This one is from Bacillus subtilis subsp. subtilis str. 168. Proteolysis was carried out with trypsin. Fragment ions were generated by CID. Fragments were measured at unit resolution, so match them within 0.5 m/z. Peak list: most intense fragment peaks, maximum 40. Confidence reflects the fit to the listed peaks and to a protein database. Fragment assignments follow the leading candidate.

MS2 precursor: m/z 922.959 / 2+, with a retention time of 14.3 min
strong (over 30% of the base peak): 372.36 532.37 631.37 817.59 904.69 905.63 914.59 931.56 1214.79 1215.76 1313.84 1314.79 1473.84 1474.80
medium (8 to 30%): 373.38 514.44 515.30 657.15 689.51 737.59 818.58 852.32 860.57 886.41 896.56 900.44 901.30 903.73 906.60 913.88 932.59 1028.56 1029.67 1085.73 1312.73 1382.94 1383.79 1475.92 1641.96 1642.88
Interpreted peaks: none
Call: no confident match
Neutral mass: 1843.903 Da